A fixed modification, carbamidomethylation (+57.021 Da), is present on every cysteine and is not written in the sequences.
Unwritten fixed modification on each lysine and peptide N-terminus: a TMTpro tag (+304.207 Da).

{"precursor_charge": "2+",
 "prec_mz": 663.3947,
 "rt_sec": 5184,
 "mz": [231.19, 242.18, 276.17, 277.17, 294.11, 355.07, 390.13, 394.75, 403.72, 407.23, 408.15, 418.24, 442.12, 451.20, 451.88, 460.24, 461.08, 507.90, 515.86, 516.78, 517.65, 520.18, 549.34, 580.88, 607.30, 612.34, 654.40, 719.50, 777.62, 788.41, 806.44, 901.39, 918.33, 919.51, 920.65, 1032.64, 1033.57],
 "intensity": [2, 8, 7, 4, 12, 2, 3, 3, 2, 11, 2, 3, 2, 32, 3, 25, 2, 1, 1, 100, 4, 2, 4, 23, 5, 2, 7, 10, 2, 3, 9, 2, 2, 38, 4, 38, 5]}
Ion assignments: [(294.11, "y2"), (407.23, "y3"), (520.18, "y4"), (607.30, "y5"), (418.24, "b1"), (549.34, "b2"), (719.50, "b4"), (806.44, "b5"), (919.51, "b6"), (1032.64, "b7"), (276.17, "y2-18"), (788.41, "b5-18"), (901.39, "b6-18"), (654.40, "prec-18^2+"), (408.15, "y3 isotope"), (920.65, "b6 isotope"), (1033.57, "b7 isotope")]
Putative IDs:
  LMGLSILQF 99%
PTMs: only the fixed ones
Theoretical neutral mass: 1324.7749 Da
Matched intensity: 42%
Backbone bonds with an ion: 6 of 8
Protein match: N-acetyltransferase family 8 member 2 (Nat8f2, Q8CHQ9)
Order taken from the database: G3-L4, Q8-F9

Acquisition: Sample from Mus musculus. Recorded for this sample: material: liver; mixed channels: liver from 8 mouse strains (129S1/SvImJ, A/J, C57BL/6J, CAST/EiJ, NOD/ShiLtJ, NZO/HlLtJ, PWK/PhJ, WSB/EiJ). Enzyme: trypsin. The mass spectrometer used was Orbitrap Eclipse, with CID as the fragmentation method. The fragment scans are low resolution (about ±0.5 m/z).